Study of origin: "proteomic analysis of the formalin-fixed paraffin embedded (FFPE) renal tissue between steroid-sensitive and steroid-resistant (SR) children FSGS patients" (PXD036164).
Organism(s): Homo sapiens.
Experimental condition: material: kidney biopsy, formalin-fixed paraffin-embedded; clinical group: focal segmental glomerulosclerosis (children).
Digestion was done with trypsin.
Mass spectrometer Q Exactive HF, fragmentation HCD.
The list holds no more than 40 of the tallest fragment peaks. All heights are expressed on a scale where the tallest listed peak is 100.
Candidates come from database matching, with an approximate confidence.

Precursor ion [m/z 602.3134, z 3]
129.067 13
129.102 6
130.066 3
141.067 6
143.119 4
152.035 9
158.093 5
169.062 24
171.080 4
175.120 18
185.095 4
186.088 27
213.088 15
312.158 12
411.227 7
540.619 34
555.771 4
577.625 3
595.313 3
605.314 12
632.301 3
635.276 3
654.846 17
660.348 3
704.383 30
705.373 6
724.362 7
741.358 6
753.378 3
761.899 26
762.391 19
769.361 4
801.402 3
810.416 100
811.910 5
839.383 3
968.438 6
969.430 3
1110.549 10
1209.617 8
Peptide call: GQPDVVVK(+14.02)EDEEYKR
Posterior probability: 90%
Other candidates: none found
Mods: methylation on K8
Calculated mass: 1803.9003 Da
From protein: Acetyl-CoA acetyltransferase, mitochondrial (ACAT1, P24752)
Protein positions: 244-258
Explained peaks:
a2	158.093
b2-NH3	169.062
y1	175.120
int PD-CO	185.095
b2	186.088
int PD	213.088
int PDV	312.158
int PDVV	411.227
y13^3	540.619
y8^2	555.771
y4	595.313
y9^2	605.314
y10^2	654.846
y11^2	704.383
y5	724.362
y12-NH3^2	753.378
y12^2	761.899
y13-H2O^2	801.402
y13^2	810.416
y6	839.383
y7	968.438
y8	1110.549
y9	1209.617